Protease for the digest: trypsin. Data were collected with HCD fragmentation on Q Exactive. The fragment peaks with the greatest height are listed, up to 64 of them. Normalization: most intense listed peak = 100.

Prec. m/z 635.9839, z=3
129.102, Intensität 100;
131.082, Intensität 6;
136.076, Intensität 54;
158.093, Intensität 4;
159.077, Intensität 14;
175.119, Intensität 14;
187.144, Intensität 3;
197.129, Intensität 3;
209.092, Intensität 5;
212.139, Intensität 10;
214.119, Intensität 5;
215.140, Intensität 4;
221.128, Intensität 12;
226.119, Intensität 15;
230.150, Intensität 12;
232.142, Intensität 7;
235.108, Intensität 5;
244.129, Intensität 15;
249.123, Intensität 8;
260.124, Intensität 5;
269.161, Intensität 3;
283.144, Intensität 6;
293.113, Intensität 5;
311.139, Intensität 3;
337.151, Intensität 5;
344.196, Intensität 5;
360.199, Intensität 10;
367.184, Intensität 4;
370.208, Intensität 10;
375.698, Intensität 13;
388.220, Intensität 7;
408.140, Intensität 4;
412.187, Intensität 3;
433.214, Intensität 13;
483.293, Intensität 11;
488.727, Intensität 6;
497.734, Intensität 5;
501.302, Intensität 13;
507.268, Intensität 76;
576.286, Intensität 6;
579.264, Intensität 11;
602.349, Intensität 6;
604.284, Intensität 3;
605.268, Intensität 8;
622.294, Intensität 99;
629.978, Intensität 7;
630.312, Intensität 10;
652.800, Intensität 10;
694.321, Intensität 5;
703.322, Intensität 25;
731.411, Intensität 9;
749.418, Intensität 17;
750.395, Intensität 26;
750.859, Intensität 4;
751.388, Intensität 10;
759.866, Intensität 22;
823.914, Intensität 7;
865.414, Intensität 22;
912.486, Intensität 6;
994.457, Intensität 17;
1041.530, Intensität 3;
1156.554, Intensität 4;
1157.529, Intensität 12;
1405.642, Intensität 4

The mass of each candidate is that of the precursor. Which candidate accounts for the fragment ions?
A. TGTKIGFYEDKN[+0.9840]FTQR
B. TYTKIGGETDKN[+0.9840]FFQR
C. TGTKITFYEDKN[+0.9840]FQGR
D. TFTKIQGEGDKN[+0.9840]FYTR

(C)
Match counts for b and y ions: 9 for A, 1 for B, 27 for C and 2 for D.

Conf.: 0.99
Annotation: a2 = 131.08, imm. Y = 136.08, y1-NH3 = 158.09, b2 = 159.08, y1 = 175.12, internal IT-CO = 187.14, internal IT-H2O = 197.13, internal TK-H2O = 212.14, internal IT = 215.14, internal TF-CO = 221.13, internal TK = 230.15, y2 = 232.14, internal DK = 244.13, internal TF = 249.12, b3 = 260.12, internal FY-CO = 283.14, internal YE = 293.11, internal FY = 311.14, y3 = 360.20, y6-NH3++ = 367.18, b4-H2O = 370.21, y6++ = 375.70, b4 = 388.22, internal YED = 408.14, internal TFY = 412.19, y7++ = 433.21, b5-H2O = 483.29, y8-H2O++ = 488.73, y8++ = 497.73, b5 = 501.30, y4 = 507.27, y9++ = 579.26, b6 = 602.35, y5-NH3 = 605.27, y5 = 622.29, parent-H2O+++ = 629.98, parent-NH3+++ = 630.31, y10++ = 652.80, y11-H2O++ = 694.32, y11++ = 703.32, b7-H2O = 731.41, b7 = 749.42, y6 = 750.40, y12-H2O++ = 750.86, y12++ = 759.87, y13++ = 823.91, y7 = 865.41, b8 = 912.49, y8 = 994.46, b9 = 1041.53, b10 = 1156.55, y9 = 1157.53, y11 = 1405.64